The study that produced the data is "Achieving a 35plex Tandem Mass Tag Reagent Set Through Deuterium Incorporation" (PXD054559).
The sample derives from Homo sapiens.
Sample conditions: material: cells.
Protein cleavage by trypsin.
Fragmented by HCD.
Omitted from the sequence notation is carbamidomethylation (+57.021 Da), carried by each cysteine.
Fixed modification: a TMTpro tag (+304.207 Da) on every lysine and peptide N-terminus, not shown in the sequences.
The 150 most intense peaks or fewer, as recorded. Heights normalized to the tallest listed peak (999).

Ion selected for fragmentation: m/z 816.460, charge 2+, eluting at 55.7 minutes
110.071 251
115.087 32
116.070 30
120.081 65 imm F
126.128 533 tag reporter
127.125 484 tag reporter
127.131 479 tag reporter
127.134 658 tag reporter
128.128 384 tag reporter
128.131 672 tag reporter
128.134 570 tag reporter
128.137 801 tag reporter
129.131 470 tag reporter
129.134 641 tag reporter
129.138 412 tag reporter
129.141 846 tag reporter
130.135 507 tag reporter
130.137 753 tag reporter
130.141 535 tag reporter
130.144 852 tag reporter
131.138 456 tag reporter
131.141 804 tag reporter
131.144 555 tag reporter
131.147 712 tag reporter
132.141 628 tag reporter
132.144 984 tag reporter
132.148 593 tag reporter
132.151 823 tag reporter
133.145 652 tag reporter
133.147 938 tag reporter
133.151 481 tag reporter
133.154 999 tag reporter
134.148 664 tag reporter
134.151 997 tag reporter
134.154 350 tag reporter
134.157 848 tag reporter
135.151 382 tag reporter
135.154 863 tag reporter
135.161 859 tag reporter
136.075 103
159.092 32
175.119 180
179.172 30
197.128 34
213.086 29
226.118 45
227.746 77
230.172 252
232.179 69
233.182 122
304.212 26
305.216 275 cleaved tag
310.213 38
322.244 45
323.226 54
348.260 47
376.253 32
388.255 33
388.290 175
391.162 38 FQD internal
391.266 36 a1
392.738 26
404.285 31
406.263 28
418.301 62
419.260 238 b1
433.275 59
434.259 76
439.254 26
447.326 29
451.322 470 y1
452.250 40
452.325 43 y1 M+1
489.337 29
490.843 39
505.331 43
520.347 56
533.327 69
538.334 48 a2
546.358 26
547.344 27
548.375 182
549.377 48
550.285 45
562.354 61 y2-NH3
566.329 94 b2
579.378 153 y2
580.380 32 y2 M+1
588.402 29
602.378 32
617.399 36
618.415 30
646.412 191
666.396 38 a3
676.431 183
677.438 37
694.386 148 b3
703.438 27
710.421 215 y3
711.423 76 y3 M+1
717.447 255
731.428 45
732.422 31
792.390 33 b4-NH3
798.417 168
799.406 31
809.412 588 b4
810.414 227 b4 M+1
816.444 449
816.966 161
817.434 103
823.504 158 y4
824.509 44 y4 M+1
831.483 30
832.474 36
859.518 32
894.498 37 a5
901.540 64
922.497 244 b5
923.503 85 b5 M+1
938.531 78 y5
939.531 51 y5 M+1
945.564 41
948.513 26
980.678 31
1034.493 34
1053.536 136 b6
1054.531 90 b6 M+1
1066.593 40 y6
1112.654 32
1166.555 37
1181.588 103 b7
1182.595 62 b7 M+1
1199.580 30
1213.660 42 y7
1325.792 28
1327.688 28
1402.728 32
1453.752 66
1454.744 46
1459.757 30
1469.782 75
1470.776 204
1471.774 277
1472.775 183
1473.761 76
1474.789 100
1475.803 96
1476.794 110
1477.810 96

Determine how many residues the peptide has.
Residues: 8.

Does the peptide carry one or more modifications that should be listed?
Nope.

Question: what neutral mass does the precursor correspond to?
Computed: 1630.905 Da. Method: (m/z − 1.00728) × 2.

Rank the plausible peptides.
NFQDIMQK
Estimated confidence: 99%

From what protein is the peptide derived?
5-aminolevulinate synthase, non-specific, mitochondrial (ALAS1, P13196), residues 169 to 176.

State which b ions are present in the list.
b1, b2, b3, b4, b5, b6 and b7.

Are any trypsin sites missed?
It has none.

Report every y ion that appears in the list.
y1, y2, y3, y4, y5, y6 and y7.